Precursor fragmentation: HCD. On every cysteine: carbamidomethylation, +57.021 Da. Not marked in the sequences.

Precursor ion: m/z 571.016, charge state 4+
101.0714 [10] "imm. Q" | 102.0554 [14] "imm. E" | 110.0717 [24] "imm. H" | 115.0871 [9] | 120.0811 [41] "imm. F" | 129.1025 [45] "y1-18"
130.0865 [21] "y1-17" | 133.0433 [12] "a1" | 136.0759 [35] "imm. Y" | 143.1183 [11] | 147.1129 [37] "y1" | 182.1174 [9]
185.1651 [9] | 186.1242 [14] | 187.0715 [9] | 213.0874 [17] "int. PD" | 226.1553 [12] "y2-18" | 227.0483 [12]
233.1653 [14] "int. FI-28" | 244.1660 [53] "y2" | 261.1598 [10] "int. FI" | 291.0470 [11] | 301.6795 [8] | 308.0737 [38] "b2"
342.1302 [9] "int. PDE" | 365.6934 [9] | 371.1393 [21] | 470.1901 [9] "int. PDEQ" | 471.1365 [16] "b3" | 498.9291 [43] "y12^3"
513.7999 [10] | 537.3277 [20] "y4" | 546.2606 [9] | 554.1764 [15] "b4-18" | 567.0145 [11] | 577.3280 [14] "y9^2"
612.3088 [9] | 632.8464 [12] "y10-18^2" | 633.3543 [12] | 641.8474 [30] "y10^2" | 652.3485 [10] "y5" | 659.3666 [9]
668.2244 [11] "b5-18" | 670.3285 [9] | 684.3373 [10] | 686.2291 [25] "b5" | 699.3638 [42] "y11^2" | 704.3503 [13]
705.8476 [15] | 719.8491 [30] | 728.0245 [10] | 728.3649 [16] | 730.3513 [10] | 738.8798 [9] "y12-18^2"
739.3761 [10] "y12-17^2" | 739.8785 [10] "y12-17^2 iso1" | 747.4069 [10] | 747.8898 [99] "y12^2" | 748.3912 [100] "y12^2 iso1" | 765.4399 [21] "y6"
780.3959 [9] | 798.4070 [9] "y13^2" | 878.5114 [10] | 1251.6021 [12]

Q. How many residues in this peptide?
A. 18 amino acid residues.

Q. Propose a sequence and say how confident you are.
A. CM[Oxidation]YTNTPDEQFILDRHPK
P(correct): 0.99

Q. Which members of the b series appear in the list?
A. b2, b3 and b5.

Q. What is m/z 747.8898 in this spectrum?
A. The signal at m/z 747.8898 is annotated y12^2: the last 12 residues (PDEQFILDRHPK), charge 2+.

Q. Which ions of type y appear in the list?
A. y1, y2, y4, y5, y6, y9, y10, y11, y12 and y13.